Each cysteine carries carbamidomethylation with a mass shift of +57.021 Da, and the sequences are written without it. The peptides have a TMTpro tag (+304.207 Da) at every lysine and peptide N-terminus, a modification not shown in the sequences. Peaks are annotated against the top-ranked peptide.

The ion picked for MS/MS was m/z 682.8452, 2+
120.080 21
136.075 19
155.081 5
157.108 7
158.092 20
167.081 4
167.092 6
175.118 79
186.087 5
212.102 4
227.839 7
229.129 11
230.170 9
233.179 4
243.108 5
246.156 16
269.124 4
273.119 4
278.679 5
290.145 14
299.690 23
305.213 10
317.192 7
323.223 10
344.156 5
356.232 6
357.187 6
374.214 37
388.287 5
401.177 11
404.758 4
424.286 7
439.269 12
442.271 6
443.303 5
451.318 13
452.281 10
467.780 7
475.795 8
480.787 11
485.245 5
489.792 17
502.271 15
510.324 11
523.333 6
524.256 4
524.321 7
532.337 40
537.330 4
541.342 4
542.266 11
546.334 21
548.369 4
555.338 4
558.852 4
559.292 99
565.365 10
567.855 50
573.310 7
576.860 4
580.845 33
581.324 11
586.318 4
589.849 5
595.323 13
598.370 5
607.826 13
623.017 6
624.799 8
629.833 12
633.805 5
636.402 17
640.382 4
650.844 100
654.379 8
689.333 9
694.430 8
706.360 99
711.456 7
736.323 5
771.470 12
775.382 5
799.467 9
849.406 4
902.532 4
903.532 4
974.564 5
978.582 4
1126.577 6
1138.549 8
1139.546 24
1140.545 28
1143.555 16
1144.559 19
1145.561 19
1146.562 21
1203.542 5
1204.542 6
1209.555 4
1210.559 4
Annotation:
y1 +R	175.118
y2 +D	290.145
b1 +F	452.281
b2 +L	565.365
b3 +A	636.402
b4 +Y	799.467
y1-H2O	157.108
y1-NH3	158.092
y2-NH3	273.119
y3-H2O	401.177
y6-CH4SO	736.323
y7-CH4SO	849.406
b7-CH4SO	1126.577
a1	424.286
a4	771.470
p-CH4SO^2	650.844
F immonium	120.080
Y immonium	136.075
cleaved tag	305.213
Match: FLAYM[Oxidation]EDR
Estimated probability: 0.99
PTMs: oxidation on M5 | Formula: C55[13C]7H94N12[15N]2O18S | Calculated mass: 1363.6767 Da | Precursor error: -0.6 ppm | Explained intensity: 27% | Bonds covered: 6 of 7 | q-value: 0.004 | Precursor neutral mass: 1363.676 Da

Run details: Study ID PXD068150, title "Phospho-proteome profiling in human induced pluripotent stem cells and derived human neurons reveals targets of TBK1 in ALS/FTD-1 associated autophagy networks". Biological source: Homo sapiens. Cell pellets lysed in guanidine HCl, reduced, alkylated, LysC/trypsin digested, TMTpro 18-plex labelled and pooled; TiO2 phosphopeptide enrichment with flow-through kept; high-pH reversed-phase fractionation; Orbitrap LC-MS/MS with HCD MS2. Sample details: method: TMTpro 18-plex, Orbitrap HCD MS2. Digestion protease: trypsin. Dissociation method: HCD.